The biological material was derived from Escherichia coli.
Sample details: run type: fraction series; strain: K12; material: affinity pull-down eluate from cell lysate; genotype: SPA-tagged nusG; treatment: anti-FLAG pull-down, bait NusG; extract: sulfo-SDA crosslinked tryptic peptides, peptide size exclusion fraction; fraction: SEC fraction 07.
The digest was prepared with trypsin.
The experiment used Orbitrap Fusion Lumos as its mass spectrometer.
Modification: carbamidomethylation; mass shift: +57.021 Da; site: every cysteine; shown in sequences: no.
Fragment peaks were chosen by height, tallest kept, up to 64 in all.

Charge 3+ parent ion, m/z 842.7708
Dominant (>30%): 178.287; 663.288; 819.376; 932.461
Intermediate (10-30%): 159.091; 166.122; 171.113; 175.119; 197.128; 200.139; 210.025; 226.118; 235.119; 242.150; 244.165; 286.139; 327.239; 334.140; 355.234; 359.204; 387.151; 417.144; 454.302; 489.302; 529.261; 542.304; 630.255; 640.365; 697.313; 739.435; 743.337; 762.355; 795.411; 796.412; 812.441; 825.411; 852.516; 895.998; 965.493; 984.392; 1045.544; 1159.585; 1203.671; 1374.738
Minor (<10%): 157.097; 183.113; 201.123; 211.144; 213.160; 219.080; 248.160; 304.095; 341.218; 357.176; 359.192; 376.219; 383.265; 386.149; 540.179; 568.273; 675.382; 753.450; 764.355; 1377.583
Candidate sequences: {"VAALVGEVLPDGM(+15.99)VNIIGVGSCPSR": "99%"}
Mods: oxidation on M13; Calculated mass: 2525.2982 Da; Mass error: -3.0 ppm; Bond coverage: 15 of 24; Taxon: Escherichia coli; Order not shown by the fragments: V1-A2, G6-E7, P10-V14, G20-C22, P23-S24
Peak labels:
- 175.119: y1
- 359.204: y3
- 663.288: y6
- 762.355: y7
- 819.376: y8
- 932.461: y9
- 1045.544: y10
- 1159.585: y11
- 171.113: b2
- 242.150: b3
- 355.234: b4
- 454.302: b5
- 640.365: b7
- 739.435: b8
- 852.516: b9
- 327.239: a4
- 286.139: int. VGE
- 341.218: int. NII
- 383.265: int. IIGV
- 417.144: int. PDGM(+15.99)
- 630.255: int. PDGM(+15.99)VN